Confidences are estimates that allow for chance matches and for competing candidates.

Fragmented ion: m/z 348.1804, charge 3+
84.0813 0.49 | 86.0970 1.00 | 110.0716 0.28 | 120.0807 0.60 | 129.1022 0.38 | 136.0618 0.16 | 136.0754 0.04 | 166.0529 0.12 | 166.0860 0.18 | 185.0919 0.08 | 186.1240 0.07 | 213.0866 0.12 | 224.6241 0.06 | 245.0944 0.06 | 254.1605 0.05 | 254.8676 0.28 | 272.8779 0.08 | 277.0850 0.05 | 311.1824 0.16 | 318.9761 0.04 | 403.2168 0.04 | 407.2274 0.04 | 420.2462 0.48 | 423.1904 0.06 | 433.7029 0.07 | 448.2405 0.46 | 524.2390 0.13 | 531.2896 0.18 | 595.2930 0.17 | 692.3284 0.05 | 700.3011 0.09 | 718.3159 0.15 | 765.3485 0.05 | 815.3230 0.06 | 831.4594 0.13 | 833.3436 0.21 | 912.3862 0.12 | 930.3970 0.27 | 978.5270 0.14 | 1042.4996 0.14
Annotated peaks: 166.0860 [y1 +F] | 595.2930 [y5] | 254.1605 [b2 +RP] | 311.1824 [b3 +G] | 448.2405 [b4 +H] | 224.6241 [b4 2+] | 692.3284 [b6 +PM[Oxidation]] | 531.2896 [y5-CH4SO] | 420.2462 [a4] | 84.0813 [K-NH3 immonium] | 110.0716 [H immonium] | 120.0807 [F immonium]
First choice: RPGHPM[Oxidation]GKF (almost certain)
Modifications: oxidation on M6
Elemental formula: C46H71N15O11S
Theoretical neutral mass: 1041.5178 Da
Precursor mass error: +1.5 ppm
Cleavages seen: 5 of 8
Protein: Nardilysin (NRDC, O43847)
Residues: 335-343
Precursor neutral mass: 1041.519 Da
Residues whose order the peaks leave open: R1-P2, P5-M6, G7-K8

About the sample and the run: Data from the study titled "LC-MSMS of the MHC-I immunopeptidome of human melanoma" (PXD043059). organism=Homo sapiens. The sample: extract: MHC class I immunoprecipitated peptides. Enzyme: none (no digestion step). Source instrument: orbitrap.